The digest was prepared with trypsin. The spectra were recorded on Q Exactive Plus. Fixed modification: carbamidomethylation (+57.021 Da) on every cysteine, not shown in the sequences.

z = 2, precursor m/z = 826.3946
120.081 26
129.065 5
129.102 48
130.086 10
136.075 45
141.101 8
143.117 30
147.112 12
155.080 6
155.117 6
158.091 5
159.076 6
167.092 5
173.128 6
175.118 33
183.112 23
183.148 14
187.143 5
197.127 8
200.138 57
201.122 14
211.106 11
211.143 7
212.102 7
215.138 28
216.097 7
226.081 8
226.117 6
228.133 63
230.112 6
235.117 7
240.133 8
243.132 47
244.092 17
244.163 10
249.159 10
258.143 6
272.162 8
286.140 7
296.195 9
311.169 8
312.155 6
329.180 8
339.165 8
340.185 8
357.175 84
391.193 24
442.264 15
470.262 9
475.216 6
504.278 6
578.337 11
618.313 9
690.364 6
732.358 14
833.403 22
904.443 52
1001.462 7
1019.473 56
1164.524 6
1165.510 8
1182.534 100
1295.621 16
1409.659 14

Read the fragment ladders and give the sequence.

Converting the precursor at m/z 826.3946 (2+) to neutral mass gives 1650.775 Da.

y series from the C-terminal end, starting value H2O + H+ (19.018):
y1 175.118: +156.100 = R
y3 391.193: +216.075 = a gap, perhaps D + T, or E + S
y4 504.278: +113.085 = L/I
y5 618.313: +114.035 = N
y6 732.358: +114.045 = N
y7 833.403: +101.045 = T
y8 904.443: +71.040 = A
y9 1019.473: +115.030 = D
y10 1182.534: +163.061 = Y
y11 1295.621: +113.087 = L/I
y12 1409.659: +114.038 = N
From the final y ion to the whole peptide (MH+): 242.12 = a gap, perhaps E + L/I, or K + N

Stepping through the b ions from the N-terminus, beginning from a proton (1.007):
b2 243.132: +242.125 = a gap, perhaps E + L/I, or K + N
b3 357.175: +114.043 = N
b4 470.262: +113.087 = L/I

From these steps alone: <242.125>NLYDATNNL<216.075>R. L = Leu or Ile.

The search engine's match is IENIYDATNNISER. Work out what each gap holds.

The gap of 242.125 is IE, calculated 242.127.
The gap of 216.075 is SE, calculated 216.075.
Whole peptide: calculated 1650.785 Da, measured 1650.775.

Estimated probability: 90%
Labelled peaks: imm. Y = 136.075; y1-NH3 = 158.091; IS-CO internal = 173.128; y1 = 175.118; IS-H2O internal = 183.112; NI-CO internal = 200.138; IS internal = 201.122; a2 = 215.138; TN internal = 216.097; EN-H2O internal = 226.081; NI internal = 228.133; b2 = 243.132; EN internal = 244.092; a3 = 329.180; b3-H2O = 339.165; b3 = 357.175; y3 = 391.193; a4 = 442.264; b4 = 470.262; y4 = 504.278; y5 = 618.313; y6 = 732.358; y7 = 833.403; y8 = 904.443; y9-H2O = 1001.462; y9 = 1019.473; y10-H2O = 1164.524; y10-NH3 = 1165.510; y10 = 1182.534; y11 = 1295.621; y12 = 1409.659